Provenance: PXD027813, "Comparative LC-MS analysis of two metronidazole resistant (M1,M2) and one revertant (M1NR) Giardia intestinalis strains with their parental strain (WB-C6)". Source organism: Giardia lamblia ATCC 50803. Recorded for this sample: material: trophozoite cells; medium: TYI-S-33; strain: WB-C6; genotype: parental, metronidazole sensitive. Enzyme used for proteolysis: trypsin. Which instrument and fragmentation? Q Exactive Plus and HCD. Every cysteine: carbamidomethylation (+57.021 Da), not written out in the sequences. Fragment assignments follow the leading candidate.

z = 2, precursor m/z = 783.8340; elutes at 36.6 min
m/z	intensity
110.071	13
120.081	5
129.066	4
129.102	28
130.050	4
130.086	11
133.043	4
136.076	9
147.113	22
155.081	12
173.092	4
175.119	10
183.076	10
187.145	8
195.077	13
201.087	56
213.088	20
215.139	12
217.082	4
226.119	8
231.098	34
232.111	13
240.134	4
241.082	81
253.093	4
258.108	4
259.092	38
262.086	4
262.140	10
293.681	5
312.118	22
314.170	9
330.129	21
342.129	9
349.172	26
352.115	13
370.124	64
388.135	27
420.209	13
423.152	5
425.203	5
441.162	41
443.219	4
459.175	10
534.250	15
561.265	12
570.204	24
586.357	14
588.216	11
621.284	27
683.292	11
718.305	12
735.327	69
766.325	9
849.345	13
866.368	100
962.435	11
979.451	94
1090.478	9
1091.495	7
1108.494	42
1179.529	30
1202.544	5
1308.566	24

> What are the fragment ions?
147.113 (y1 +K); 262.140 (y2 +D); 349.172 (y3 +S); 420.209 (y4 +A); 534.250 (y5 +N); 621.284 (y6 +S); 735.327 (y7 +N); 866.368 (y8 +M); 979.451 (y9 +L); 1108.494 (y10 +E); 1179.529 (y11 +A); 1308.566 (y12 +E); 259.092 (b2 +EE); 388.135 (b3 +E); 459.175 (b4 +A); 588.216 (b5 +E); 129.102 (y1-H2O); 130.086 (y1-NH3); 718.305 (y7-NH3); 849.345 (y8-NH3); 1090.478 (y10-H2O); 241.082 (b2-H2O); 370.124 (b3-H2O); 441.162 (b4-H2O); 570.204 (b5-H2O); 683.292 (b6-H2O); 231.098 (a2); 173.092 (internal EA-CO); 183.076 (internal EA-H2O); 201.087 (internal EA); 312.118 (internal EEA-H2O); 314.170 (internal AEL); 330.129 (internal EEA)

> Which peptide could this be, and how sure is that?
EEEAELMNSNASDK (confident)

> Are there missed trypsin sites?
None.